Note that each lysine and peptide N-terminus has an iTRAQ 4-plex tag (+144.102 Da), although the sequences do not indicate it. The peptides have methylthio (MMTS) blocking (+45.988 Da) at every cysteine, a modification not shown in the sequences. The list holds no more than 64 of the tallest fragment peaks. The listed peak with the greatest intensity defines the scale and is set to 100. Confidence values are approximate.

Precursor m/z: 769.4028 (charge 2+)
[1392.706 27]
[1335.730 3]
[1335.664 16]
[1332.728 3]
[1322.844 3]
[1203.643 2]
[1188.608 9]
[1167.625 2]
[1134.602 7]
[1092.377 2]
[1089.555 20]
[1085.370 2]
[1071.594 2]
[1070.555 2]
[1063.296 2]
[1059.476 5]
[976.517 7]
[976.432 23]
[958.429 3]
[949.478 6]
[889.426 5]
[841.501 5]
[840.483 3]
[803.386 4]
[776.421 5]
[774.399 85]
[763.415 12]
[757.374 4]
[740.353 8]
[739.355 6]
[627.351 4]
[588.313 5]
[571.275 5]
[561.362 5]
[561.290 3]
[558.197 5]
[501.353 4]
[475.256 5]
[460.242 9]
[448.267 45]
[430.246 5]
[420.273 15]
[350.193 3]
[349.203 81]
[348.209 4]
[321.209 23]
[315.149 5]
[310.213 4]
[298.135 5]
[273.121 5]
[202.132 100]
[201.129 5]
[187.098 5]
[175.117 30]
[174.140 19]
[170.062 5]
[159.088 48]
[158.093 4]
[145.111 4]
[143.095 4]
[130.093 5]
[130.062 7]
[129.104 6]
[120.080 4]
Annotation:
175.117: y1 +R
588.313: y5
774.399: y6 +W
889.426: y7 +D
976.432: y8 +S
1089.555: y9 +I
1188.608: y10 +V
1335.664: y11 +F
202.132: b1 +G
349.203: b2 +F
448.267: b3 +V
561.362: b4 +I
763.415: b6 +SD
949.478: b7 +W
158.093: y1-NH3
273.121: y2-NH3
571.275: y5-NH3
757.374: y6-NH3
958.429: y8-H2O
174.140: a1
321.209: a2
420.273: a3
315.149: int(WQ)
120.080: imm. F
145.111: tag ion
Suggested sequence: GFVISDWQGIDR isolated at M+1, very likely, 90%
Modifications: only the fixed ones
Chemical formula: C67[13C]3H105N18[15N]O20
Calculated monoisotopic mass: 1535.7854 Da
Matched intensity: 69%
Order not shown by the fragments: Q8-D11

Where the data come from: Sample: Corchorus olitorius. Conditions of this sample: run type: fraction series; material: seedling extracellular matrix; extract: CaCl2-extracted cell wall proteins; itraq mix: uninfected control (114), Macrophomina phaseolina infected 24 h (115), 48 h (116), 96 h (117); fraction: SCX fraction 3. Digested with trypsin. Spectrometer: TripleTOF 6600.